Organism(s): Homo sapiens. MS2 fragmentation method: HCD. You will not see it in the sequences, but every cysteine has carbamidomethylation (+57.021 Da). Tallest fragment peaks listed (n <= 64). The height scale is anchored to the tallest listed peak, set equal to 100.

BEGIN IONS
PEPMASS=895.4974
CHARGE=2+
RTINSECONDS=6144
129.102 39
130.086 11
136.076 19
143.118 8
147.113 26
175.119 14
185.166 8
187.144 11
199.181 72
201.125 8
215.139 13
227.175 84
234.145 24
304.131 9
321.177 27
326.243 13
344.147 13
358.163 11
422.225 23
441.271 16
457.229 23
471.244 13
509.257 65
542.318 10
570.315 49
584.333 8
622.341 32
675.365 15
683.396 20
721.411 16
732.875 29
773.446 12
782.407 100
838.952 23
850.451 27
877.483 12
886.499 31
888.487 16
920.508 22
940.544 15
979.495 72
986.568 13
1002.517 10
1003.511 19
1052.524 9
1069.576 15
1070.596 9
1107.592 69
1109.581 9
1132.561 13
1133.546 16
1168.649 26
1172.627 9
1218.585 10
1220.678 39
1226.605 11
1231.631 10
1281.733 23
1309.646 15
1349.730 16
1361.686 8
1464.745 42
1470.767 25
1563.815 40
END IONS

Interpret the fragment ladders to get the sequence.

The precursor m/z of 895.4974 at charge 2+ translates to a neutral mass of 1788.980 Da.

For the y series, read from the C-terminus and start from water plus a proton (19.018):
y1 147.113: +128.095 = K
y2 234.145: +87.032 = S
y3 321.177: +87.032 = S
y4 422.225: +101.048 = T
y5 509.257: +87.032 = S
y6 622.341: +113.084 = L/I
y7 721.411: +99.070 = V
y8 850.451: +129.040 = E
y9 979.495: +129.044 = perhaps E
y10 1107.592: +128.097 = K
y11 1220.678: +113.086 = L/I
y12 1349.730: +129.052 = E
y13 1464.745: +115.015 = D
y14 1563.815: +99.070 = V
Last y ion to whole peptide (MH+): 226.17 = perhaps L/I + L/I

Stepping through the b ions from the N-terminus, beginning from a proton (1.007):
b2 227.175: +226.168 = perhaps L/I + L/I
b3 326.243: +99.068 = V
b4 441.271: +115.028 = D
b5 570.315: +129.044 = E
b6 683.396: +113.081 = L/I
b8 940.544: +257.148 = possibly E + K, or R + T
b9 1069.576: +129.032 = E
b10 1168.649: +99.073 = V
b11 1281.733: +113.084 = L/I

Partial sequence: [gap 226.168]VDELK[gap 129.044]EVLSTSSK. Each L may be isoleucine.

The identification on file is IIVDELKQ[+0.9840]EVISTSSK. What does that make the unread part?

- II: calculated 226.168, observed 226.168
- Q[+0.9840]: calculated 129.043, observed 129.044
Whole peptide: calculated 1788.972 Da, measured 1788.980.

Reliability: almost certain, 99%
Peak identities: [(782.41, "y14(2+)"), (227.18, "b2"), (199.18, "a2"), (979.50, "y9"), (1107.59, "y10"), (509.26, "y5"), (570.32, "b5"), (1464.75, "y13"), (1563.82, "y14"), (1220.68, "y11"), (129.10, "y1-H2O"), (622.34, "y6"), (886.50, "precursor-H2O(2+)"), (732.88, "y13(2+)"), (321.18, "y3"), (850.45, "y8"), (147.11, "y1"), (1168.65, "b10"), (234.15, "y2"), (1281.73, "b11"), (838.95, "y15(2+)"), (422.23, "y4"), (457.23, "int. IVDE"), (683.40, "b6"), (721.41, "y7"), (1349.73, "y12"), (441.27, "b4"), (1069.58, "b9"), (940.54, "b8"), (675.37, "y12(2+)"), (326.24, "b3"), (471.24, "int. Q[+0.9840]EVI"), (344.15, "int. VDE"), (358.16, "int. DEL"), (130.09, "y1-NH3"), (542.32, "a5"), (201.13, "int. IS")]